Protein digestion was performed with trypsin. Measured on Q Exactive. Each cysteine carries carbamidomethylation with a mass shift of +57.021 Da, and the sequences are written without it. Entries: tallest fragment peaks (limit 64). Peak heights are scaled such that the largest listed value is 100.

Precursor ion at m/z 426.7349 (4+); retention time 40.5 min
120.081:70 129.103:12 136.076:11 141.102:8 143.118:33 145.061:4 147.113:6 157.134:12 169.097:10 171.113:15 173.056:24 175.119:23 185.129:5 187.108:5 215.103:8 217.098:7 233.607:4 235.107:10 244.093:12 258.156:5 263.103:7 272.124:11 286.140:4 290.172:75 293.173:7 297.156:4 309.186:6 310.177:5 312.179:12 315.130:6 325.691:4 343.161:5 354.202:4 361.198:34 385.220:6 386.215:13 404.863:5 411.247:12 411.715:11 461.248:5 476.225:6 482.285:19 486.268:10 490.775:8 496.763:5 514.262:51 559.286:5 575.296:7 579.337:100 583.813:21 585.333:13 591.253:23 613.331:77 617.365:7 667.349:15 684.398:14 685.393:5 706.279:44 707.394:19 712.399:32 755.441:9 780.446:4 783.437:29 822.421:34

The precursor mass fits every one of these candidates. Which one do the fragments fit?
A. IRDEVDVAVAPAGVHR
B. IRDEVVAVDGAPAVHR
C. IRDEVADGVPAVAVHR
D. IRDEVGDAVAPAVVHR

Option B: IRDEVVAVDGAPAVHR. Looking at matched b and y ions, we get 9 for A, 18 for B, 7 for C and 6 for D.

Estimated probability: 0.99
Labelled peaks:
mz,ion
175.119,y1
312.179,y2
411.247,y3
482.285,y4
579.337,y5
290.172,y5²⁺
325.691,y6²⁺
707.394,y7
354.202,y7²⁺
822.421,y8
411.715,y8²⁺
461.248,y9²⁺
496.763,y10²⁺
385.220,b3
514.262,b4
613.331,b5
712.399,b6
783.437,b7
486.268,a4
585.333,a5
755.441,a7
141.102,int. AP-CO
143.118,int. VA-CO
145.061,int. DG-CO
169.097,int. AP
171.113,int. VA
173.056,int. DG
187.108,int. VD-CO
215.103,int. VD
244.093,int. DGA
272.124,int. VDG
286.140,int. AVD
297.156,int. GAPA
343.161,int. AVDG